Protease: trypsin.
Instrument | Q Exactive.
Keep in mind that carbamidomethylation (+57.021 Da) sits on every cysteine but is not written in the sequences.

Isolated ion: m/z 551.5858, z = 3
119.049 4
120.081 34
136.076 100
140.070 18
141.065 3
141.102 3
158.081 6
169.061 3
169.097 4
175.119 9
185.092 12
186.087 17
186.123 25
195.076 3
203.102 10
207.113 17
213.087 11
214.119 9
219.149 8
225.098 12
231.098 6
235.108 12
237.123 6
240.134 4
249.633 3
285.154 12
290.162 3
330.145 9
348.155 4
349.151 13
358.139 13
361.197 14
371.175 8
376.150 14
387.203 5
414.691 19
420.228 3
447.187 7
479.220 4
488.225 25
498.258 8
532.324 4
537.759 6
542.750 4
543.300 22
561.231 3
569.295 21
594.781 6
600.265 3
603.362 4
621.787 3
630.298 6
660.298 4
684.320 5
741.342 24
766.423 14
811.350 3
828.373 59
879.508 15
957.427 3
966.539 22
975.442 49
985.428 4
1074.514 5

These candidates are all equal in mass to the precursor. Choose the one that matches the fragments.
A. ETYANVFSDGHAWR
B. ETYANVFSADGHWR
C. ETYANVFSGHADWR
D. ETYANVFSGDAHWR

ETYANVFSGDAHWR, labeled D. b and y ions that find a matching peak: 15 for A, 15 for B, 14 for C and 18 for D.

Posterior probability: 99%
Annotation: Imm-F = 120.081 | Imm-Y = 136.076 | y(1) = 175.119 | internal AN = 186.087 | internal NV-CO = 186.123 | a(2) = 203.102 | internal YA-CO = 207.113 | b(2)-H2O = 213.087 | internal NV = 214.119 | b(2) = 231.098 | internal YA = 235.108 | y(3)^2+ = 249.633 | y(4)^2+ = 285.154 | internal YAN = 349.151 | y(2) = 361.197 | y(6)^2+ = 371.175 | b(3)-H2O = 376.150 | y(7)^2+ = 414.691 | b(4)-H2O = 447.187 | y(8)-H2O^2+ = 479.220 | y(8)^2+ = 488.225 | y(3) = 498.258 | y(9)^2+ = 537.759 | b(5)-H2O = 561.231 | y(4) = 569.295 | y(10)^2+ = 594.781 | y(11)-NH3^2+ = 621.787 | y(11)^2+ = 630.298 | b(6)-H2O = 660.298 | y(5) = 684.320 | y(6) = 741.342 | y(7)-NH3 = 811.350 | y(7) = 828.373 | y(8)-H2O = 957.427 | y(8) = 975.442 | y(9) = 1074.514
Looks chimeric with: HSIYAPFLR (2+, m/z 552.30): b(2) = 225.098 | y(4) = 532.324 | y(5) = 603.362 | y(6) = 766.423 | y(7) = 879.508 | y(8) = 966.539